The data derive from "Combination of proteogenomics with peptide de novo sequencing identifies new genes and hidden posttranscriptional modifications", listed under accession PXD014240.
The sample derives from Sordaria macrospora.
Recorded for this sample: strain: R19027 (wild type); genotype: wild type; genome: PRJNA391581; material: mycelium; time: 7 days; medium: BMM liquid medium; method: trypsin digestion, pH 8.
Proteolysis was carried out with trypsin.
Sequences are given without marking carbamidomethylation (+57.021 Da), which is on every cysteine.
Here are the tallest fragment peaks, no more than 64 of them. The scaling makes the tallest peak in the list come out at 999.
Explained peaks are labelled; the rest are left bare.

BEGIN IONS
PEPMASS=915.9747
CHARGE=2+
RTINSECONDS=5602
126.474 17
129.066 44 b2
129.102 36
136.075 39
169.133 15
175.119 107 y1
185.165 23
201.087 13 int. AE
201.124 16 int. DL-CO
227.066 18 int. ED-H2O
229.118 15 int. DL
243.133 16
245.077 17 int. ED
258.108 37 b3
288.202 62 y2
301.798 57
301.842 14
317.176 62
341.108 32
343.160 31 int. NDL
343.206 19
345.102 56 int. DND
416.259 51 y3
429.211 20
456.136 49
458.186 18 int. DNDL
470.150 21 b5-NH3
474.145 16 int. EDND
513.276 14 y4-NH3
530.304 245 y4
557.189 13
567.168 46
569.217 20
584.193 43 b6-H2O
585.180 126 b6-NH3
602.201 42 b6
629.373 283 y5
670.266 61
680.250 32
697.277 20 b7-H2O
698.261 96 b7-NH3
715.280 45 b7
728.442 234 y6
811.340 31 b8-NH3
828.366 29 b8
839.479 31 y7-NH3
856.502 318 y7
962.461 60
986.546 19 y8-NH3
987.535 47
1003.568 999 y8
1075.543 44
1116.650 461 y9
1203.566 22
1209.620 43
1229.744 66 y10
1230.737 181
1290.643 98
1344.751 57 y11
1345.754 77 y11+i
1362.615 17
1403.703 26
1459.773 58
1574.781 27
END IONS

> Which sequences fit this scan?
1. GAEDNDLIFQVVNQLR [99%]

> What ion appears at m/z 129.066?
m/z 129.066 is b2: the first 2 residues (GA), charge 1+.

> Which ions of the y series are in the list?
y1, y2, y3, y4, y5, y6, y7, y8, y9, y10 and y11.

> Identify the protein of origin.
Uncharacterized protein (SMACR_03698, A0A8S8ZW56), residues 501 to 516.

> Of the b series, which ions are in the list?
b2, b3, b6, b7 and b8.